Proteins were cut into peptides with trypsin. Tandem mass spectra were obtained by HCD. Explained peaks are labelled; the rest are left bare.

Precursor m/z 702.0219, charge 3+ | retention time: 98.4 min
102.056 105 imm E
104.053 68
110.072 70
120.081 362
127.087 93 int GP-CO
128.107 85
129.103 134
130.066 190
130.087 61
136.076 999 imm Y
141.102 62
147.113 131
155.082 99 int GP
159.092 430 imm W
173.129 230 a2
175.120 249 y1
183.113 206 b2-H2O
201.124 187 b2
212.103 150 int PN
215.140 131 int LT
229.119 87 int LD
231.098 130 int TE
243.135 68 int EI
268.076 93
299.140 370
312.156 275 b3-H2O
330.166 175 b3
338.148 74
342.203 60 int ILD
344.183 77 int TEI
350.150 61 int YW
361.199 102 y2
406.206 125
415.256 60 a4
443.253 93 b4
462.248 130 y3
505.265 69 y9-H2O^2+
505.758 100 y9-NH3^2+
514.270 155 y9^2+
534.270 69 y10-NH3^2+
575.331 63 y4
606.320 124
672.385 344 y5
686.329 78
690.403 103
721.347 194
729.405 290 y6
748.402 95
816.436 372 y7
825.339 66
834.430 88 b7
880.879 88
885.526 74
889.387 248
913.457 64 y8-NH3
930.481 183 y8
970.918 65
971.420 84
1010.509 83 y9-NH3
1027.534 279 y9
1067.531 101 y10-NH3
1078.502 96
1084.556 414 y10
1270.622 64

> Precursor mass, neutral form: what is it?
By the relation M = (m/z − 1.00728) × 3, M is 2103.044 Da.

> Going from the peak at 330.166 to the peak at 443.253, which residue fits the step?
The separation is 113.087, consistent with leucine or isoleucine (L/I) at residue mass 113.084.

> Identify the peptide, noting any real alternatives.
{"VTEILDYWGPNSGPLTWR": 0.99}

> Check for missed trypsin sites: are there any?
No, none.

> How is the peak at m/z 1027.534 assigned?
Assignment for m/z 1027.534: y9, i.e. the last 9 residues (PNSGPLTWR), charge 1+.